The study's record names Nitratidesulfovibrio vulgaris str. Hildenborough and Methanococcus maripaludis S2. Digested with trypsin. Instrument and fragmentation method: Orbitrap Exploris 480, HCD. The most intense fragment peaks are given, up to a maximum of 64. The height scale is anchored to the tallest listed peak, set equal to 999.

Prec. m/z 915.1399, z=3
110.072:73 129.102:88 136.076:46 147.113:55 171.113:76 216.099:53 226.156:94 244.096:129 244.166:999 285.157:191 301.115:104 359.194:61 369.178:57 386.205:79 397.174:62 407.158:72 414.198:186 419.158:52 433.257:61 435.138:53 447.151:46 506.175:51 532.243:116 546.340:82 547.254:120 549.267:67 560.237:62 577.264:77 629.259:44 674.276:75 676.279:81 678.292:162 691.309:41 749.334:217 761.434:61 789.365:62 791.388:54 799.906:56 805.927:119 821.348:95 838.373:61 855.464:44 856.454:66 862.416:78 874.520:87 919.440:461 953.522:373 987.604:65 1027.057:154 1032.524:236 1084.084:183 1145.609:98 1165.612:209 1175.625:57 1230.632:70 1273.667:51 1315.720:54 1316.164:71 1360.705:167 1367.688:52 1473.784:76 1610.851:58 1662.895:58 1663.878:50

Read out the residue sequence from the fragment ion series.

A neutral mass of 2742.398 Da follows from the precursor at m/z 915.1399 with charge 3+.

The y-ion series, read from the C-terminus, with a start of 19.018 (water plus a proton):
y1 147.113: +128.095 = K
y2 244.166: +97.053 = P
y3 359.194: +115.028 = D
y5 547.254: +188.060 = tentatively G + M, or S + T, order unknown
y6 678.292: +131.038 = M
y7 749.334: +71.042 = A
y8 862.416: +113.082 = L/I
y9 919.440: +57.024 = G
y10 1032.524: +113.084 = L/I
y11 1145.609: +113.085 = L/I
y12 1273.667: +128.058 = Q
y13 1360.705: +87.038 = S
y14 1473.784: +113.079 = L/I
y15 1610.851: +137.067 = H
MH+ exceeds the last y ion by 1132.55, corresponding to an unresolved gap

b ions read from the N-terminal end; the starting point is a proton (1.007):
b2 171.113: +170.106 = tentatively A + V, or G + L/I, order unknown
b3 285.157: +114.044 = N
b4 414.198: +129.041 = E
b5 577.264: +163.066 = Y
b6 691.309: +114.045 = N
b7 838.373: +147.064 = F

b 838.373 plus y 1610.851 differs from the neutral mass plus two protons by 295.19 = an unresolved gap

The steps fix [170.106 Da]NEYNF[295.19 Da]HLSQLLGLAM[188.060 Da]DPK, where a mass stands for residues that they leave open. I and L are not distinguished.

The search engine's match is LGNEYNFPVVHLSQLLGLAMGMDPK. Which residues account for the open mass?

LG weighs 170.106, for the gap of 170.106.
PVV weighs 295.190, for the gap of 295.19.
GM weighs 188.062, for the gap of 188.060.
Total: 2742.387 Da calculated, 2742.398 Da from the precursor.

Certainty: 0.99
Identified fragments:
ion	m/z
y2	244.166
y9	919.440
y18(2+)	953.522
y10	1032.524
y7	749.334
y21(2+)	1165.612
b3	285.157
b4	414.198
y20(2+)	1084.084
y13	1360.705
y6	678.292
y19(2+)	1027.057
internal NE	244.096
y5	547.254
y15(2+)	805.927
internal GNE	301.115
y11	1145.609
b7-NH3	821.348
y2-H2O	226.156
y1-H2O	129.102
internal PVVHL	546.340
a4	386.205
y8	862.416
b5	577.264
b2	171.113
y14	1473.784
b6-NH3	674.276
immonium H	110.072
internal NEY	407.158
a5	549.267
b15(2+)	856.454
b5-NH3	560.237
b4-NH3	397.174
internal PVVH	433.257
y3	359.194
b7	838.373
y15	1610.851
b14(2+)	799.906
y1	147.113
b14-NH3(2+)	791.388
internal SQ	216.099
internal MGMD	435.138
y12	1273.667
immonium Y	136.076
y16(2+)	855.464
b6	691.309